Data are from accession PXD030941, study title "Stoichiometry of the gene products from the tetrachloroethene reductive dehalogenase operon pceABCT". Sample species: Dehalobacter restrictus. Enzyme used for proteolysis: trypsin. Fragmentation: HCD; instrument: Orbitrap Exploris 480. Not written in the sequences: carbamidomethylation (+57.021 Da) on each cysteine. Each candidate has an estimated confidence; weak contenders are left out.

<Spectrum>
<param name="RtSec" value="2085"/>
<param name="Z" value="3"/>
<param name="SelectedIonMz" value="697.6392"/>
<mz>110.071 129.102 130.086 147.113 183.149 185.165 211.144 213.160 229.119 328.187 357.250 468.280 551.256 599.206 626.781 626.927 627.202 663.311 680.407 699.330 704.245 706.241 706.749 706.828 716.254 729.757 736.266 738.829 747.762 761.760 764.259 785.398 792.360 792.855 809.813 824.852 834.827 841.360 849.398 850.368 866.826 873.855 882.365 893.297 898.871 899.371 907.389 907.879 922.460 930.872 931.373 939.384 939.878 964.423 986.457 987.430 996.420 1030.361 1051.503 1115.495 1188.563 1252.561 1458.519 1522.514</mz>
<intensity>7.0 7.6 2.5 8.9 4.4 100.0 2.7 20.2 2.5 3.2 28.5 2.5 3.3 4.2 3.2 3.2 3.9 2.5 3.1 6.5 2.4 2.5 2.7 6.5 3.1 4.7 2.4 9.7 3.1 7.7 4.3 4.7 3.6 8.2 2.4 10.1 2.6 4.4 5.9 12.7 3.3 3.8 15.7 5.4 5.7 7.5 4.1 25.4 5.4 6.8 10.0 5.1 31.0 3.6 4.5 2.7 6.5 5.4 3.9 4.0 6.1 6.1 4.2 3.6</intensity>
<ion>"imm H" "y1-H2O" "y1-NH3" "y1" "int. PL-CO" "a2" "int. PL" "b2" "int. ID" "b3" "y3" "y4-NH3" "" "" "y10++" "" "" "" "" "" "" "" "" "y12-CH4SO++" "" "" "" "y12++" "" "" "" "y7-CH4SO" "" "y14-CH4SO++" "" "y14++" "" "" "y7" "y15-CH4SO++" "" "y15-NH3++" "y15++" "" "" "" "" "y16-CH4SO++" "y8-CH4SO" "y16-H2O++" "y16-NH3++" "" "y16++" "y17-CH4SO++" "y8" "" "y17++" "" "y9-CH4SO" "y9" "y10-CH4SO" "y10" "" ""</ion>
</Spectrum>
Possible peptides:
- VIDN[+0.9840]GDSHHEHGM[+15.9949]CQPLK: 99%
Formula: C85H131N27O31S2
Calculated mass: 2089.8946 Da
Bonds covered: 11 of 17
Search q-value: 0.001
Protein match: Diguanylate cyclase (GQ588_12120, A0A857DJ63)
Order not fixed by the main ion series: G5-D6, S7-H8, G12-Q15, P16-L17